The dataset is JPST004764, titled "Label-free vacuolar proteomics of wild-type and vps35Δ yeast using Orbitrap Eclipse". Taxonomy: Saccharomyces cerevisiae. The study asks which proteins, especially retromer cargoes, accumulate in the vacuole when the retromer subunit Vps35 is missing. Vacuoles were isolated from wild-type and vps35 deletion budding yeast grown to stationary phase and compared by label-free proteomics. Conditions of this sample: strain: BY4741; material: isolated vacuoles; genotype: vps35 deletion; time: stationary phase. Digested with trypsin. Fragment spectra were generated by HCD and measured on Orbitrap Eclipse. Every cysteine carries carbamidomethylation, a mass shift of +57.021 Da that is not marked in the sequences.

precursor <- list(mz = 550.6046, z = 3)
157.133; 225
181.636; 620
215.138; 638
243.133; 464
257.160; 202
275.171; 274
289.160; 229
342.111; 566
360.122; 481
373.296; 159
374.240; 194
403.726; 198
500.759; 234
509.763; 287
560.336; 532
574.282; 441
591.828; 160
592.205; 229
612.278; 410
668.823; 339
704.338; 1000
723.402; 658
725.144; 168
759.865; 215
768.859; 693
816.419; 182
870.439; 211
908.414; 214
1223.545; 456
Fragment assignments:
  704.338 y12^2
  768.859 y13^2
  215.138 a2
  243.133 b2
  1223.545 y10
  574.282 y5
  612.278 y10^2
  668.823 y11^2
  816.419 y7
Potential peptides:
1. IEAIDEYNKPNSEK (90%)
Modified residues: none; Theoretical neutral mass: 1648.7944 Da; Precursor error: -1.5 ppm; Intensity explained: 43%; Bond coverage: 6 of 13; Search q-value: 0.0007; Order not fixed by the main ion series: D5-Y7, N8-K9, P10-K14